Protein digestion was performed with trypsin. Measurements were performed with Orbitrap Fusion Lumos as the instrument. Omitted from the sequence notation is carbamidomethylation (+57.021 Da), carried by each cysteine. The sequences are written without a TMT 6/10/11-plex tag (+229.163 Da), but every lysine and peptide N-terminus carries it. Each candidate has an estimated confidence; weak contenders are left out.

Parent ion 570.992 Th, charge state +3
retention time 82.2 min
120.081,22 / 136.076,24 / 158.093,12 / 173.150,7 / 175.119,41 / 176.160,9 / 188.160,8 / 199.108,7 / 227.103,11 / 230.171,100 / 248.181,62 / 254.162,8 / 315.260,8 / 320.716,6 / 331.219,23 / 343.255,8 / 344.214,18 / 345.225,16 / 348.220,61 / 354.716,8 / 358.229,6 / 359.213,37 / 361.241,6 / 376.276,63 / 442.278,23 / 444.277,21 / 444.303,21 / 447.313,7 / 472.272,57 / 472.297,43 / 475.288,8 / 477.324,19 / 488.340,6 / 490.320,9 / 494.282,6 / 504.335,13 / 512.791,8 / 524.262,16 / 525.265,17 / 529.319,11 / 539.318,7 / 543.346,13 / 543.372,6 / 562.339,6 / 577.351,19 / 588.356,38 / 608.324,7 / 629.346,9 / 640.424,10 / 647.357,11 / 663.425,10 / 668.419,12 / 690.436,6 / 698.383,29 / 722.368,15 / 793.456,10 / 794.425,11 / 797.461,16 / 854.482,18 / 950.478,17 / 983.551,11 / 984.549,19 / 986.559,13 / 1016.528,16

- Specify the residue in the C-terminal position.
  Arginine, R.

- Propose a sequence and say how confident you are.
  LGELCVDPRPAVR - 0.95

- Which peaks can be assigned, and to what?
  y1-NH3 = 158.09; y1 = 175.12; whole tag = 230.17; a1 = 315.26; b1 = 343.26; y3 = 345.23; y6²⁺ = 348.22; y4 = 442.28; b3 = 529.32; b7 = 1016.53

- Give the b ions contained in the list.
  b1, b3 and b7.

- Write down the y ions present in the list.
  y1, y3, y4 and y6.

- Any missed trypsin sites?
  Missed sites: 0.

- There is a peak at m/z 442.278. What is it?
  The peak at m/z 442.278 is the ion y4, which here means the last 4 residues (PAVR), charge 1+.